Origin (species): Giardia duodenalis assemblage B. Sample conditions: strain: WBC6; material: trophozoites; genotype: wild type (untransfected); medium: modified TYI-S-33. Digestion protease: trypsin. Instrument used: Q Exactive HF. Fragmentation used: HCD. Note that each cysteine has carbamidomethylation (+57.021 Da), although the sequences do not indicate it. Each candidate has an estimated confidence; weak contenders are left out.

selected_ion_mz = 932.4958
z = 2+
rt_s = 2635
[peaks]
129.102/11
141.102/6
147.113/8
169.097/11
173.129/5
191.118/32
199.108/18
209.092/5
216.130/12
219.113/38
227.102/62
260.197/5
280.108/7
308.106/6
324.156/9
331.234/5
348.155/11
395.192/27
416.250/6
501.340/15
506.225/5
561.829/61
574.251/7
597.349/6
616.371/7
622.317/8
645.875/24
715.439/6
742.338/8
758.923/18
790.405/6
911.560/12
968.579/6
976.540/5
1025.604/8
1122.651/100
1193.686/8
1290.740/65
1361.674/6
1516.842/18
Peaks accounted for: y1-H2O (129.102), int(PA-CO) (141.102), y1 (147.113), int(PA) (169.097), a2 (191.118), int(EP-CO) (199.108), int(EP-H2O) (209.092), b2 (219.113), int(EP) (227.102), y2 (260.197), int(PEP) (324.156), y3 (331.234), b3 (348.155), int(PEPA) (395.192), y5 (501.340), y12++ (561.829), b5 (574.251), y13++ (597.349), y6 (616.371), y14++ (645.875), y7 (715.439), b7 (742.338), y16++ (758.923), y9 (911.560), y10 (968.579), y11 (1025.604), y12 (1122.651), y13 (1193.686), y14 (1290.740), y16 (1516.842)
Suggested sequence: AFEPEPAPGGPVVDGLALK [confident, 99%]
Modified residues: none
Chemical formula: C86H134N20O26
Theoretical neutral mass: 1862.9778 Da
Share of listed intensity explained: 90%
Bond coverage: 14 of 18
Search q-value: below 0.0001
Residues whose order the peaks leave open: A1-F2, P4-E5, P11-V12, G15-L16